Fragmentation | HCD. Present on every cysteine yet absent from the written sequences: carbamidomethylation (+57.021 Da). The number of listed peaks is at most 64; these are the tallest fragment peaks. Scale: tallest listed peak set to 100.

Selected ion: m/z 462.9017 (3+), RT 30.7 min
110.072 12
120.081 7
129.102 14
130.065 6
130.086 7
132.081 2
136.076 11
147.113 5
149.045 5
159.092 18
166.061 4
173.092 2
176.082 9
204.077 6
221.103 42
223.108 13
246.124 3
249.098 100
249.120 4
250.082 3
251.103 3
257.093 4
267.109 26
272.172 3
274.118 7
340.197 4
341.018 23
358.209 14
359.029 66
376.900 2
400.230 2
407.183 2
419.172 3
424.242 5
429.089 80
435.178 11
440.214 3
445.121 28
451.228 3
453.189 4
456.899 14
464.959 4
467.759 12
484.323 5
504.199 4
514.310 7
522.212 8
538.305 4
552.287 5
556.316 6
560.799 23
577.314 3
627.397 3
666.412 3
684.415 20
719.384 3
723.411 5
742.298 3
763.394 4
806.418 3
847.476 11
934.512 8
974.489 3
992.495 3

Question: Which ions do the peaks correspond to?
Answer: 147.113 [y1], 358.209 [y4], 514.310 [y5], 627.397 [y6], 684.415 [y7], 847.476 [y8], 424.242 [y8 2+], 934.512 [y9], 467.759 [y9 2+], 560.799 [y10 2+], 267.109 [b2], 453.189 [b3], 129.102 [y1-H2O], 130.086 [y1-NH3], 340.197 [y4-H2O], 552.287 [y10-NH3 2+], 249.098 [b2-H2O], 250.082 [b2-NH3], 435.178 [b3-H2O], 522.212 [b4-H2O], 742.298 [b6-H2O], 456.899 [parent-H2O 3+], 223.108 [int(SY-CO)], 246.124 [int(WS-CO)], 251.103 [int(SY)], 274.118 [int(WS)], 110.072 [imm H], 136.076 [imm Y], 159.092 [imm W]

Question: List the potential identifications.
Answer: Q[Deamidated]HWSYGLRPGGK (0.99)